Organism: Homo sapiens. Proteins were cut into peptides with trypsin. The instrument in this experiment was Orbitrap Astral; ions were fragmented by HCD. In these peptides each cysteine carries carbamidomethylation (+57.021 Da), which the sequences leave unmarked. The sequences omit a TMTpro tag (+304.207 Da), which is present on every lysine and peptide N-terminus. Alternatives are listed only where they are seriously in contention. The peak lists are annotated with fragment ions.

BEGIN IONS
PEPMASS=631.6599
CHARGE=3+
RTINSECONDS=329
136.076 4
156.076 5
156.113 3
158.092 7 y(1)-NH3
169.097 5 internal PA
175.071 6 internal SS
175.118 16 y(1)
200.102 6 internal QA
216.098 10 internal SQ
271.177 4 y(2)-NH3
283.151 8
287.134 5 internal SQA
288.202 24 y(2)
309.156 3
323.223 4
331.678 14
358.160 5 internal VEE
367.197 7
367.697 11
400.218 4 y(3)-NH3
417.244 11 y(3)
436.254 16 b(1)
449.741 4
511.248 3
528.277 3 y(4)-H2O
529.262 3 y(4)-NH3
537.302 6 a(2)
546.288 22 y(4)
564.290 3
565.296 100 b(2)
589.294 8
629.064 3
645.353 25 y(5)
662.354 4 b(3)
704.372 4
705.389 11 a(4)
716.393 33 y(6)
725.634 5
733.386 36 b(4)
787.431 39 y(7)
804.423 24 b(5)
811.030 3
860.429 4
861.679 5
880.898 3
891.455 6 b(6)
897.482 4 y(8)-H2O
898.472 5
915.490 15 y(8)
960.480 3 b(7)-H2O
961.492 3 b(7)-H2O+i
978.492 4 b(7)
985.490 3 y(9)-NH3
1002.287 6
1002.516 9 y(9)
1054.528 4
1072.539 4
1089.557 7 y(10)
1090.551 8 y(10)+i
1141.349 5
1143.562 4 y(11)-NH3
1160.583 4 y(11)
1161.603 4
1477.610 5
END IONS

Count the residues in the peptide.
Residues: 15.

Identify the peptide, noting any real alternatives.
* MEPAASSQAAVEELR [0.99]